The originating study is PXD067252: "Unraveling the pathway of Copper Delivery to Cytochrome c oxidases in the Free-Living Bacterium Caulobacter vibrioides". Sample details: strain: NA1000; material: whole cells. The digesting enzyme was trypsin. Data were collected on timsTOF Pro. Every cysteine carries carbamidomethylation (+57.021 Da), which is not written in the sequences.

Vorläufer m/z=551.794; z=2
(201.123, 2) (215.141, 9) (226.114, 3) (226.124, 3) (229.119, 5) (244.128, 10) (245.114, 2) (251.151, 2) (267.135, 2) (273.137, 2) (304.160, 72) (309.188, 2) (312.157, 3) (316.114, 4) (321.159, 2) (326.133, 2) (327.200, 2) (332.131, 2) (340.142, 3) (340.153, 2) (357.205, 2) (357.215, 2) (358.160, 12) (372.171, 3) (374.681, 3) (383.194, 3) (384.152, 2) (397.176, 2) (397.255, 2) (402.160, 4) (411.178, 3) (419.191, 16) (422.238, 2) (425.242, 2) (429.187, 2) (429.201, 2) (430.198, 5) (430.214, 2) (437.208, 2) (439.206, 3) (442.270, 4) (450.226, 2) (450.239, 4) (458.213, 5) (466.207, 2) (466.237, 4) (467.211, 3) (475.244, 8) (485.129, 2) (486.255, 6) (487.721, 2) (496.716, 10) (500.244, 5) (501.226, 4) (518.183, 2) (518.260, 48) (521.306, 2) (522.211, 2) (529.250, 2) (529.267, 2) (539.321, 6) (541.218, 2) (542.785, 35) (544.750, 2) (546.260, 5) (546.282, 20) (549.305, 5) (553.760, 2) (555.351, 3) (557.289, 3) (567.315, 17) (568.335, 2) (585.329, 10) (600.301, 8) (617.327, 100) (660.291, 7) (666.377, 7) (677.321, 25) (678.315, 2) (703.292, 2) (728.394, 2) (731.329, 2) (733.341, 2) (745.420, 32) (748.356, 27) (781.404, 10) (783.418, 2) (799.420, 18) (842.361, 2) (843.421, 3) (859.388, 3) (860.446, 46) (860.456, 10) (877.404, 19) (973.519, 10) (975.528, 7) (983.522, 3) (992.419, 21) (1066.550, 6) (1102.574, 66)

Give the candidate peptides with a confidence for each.
ELDKVVDER
Reliability: 0.99

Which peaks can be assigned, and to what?
201.123 (internal LD-CO); 215.141 (a2); 229.119 (internal LD); 244.128 (internal DK); 304.160 (y2); 340.153 (b3-H2O); 357.215 (internal LDK); 358.160 (b3); 402.160 (y3-NH3); 419.191 (y3); 486.255 (b4); 500.244 (y4-H2O); 501.226 (y4-NH3); 518.260 (y4); 542.785 (prec-H2O^2); 567.315 (b5-H2O); 585.329 (b5); 600.301 (y5-NH3); 617.327 (y5); 666.377 (b6-H2O); 728.394 (y6-NH3); 745.420 (y6); 781.404 (b7-H2O); 799.420 (b7); 843.421 (y7-NH3); 860.446 (y7); 973.519 (y8); 1102.574 (prec)

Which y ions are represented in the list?
y2, y3, y4, y5, y6, y7 and y8.

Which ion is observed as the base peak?
The peak at m/z 617.327 belongs to y5, i.e. the last 5 residues (VVDER), charge 1+.